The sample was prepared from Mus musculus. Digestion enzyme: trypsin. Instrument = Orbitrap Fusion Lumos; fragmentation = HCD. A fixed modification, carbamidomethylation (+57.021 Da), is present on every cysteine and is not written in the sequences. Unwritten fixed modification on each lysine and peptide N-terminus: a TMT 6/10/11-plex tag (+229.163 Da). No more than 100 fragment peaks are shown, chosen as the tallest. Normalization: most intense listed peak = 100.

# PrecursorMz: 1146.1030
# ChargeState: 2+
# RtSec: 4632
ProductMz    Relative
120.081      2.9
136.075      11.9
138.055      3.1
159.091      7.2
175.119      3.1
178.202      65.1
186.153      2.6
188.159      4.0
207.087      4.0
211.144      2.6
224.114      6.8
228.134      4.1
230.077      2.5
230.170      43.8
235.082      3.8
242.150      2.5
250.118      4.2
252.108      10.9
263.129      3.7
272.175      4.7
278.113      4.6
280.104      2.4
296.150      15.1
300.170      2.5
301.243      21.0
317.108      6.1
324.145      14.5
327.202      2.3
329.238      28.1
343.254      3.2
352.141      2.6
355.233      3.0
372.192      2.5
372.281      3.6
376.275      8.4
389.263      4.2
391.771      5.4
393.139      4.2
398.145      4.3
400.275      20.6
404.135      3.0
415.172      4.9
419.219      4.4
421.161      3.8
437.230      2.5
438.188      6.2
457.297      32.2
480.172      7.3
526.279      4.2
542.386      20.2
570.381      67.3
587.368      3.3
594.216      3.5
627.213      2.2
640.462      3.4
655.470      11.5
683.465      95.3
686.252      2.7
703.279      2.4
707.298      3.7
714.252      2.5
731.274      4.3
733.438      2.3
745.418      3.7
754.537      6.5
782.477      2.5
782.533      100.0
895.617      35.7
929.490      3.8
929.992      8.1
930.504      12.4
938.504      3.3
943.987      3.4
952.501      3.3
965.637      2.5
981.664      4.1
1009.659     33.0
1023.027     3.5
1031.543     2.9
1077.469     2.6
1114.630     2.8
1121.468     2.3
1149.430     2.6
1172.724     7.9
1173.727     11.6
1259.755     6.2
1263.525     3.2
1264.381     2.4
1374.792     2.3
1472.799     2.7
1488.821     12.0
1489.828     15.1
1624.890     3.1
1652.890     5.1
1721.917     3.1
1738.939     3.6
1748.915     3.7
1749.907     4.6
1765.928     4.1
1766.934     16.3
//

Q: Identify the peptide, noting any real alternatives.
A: VAGLLVLNYSNDYNHWLA, 99%

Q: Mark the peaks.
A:
| m/z | ion |
|---|---|
| 526.279 | y4 |
| 329.238 | b1 +V |
| 400.275 | b2 +A |
| 457.297 | b3 +G |
| 570.381 | b4 +L |
| 683.465 | b5 +L |
| 782.533 | b6 +V |
| 895.617 | b7 +L |
| 1009.659 | b8 +N |
| 1172.724 | b9 +Y |
| 1259.755 | b10 +S |
| 1488.821 | b12 +ND |
| 1765.928 | b14 +YN |
| 1748.915 | b14-NH3 |
| 301.243 | a1 |
| 372.281 | a2 |
| 542.386 | a4 |
| 655.470 | a5 |
| 754.537 | a6 |
| 981.664 | a8 |
| 224.114 | internal NH-CO |
| 228.134 | internal LN |
| 230.077 | internal ND |
| 242.150 | internal AGL |
| 250.118 | internal NY-CO |
| 252.108 | internal NH |
| 272.175 | internal WL-CO |
| 278.113 | internal NY |
| 296.150 | internal HW-CO |
| 300.170 | internal WL |
| 317.108 | internal SND |
| 324.145 | internal HW |
| 327.202 | internal VLN |
| 355.233 | internal AGLL |
| 393.139 | internal NDY |
| 415.172 | internal YNH |
| 437.230 | internal HWL |
| 438.188 | internal NHW |
| 480.172 | internal YSND |
| 136.075 | imm Y |
| 159.091 | imm W |
| 230.170 | whole tag |
| 1489.828 | b12 13C |
| 1749.907 | b14-NH3 13C |

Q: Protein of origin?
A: Carbamoyl-phosphate synthase [ammonia], mitochondrial (Cps1, Q8C196), residues 128 to 145.

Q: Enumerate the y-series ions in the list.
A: y4.

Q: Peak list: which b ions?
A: b1, b2, b3, b4, b5, b6, b7, b8, b9, b10, b12 and b14.

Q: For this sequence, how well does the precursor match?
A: Taking 1146.1047 as the calculated m/z, the error equals -1.5 ppm.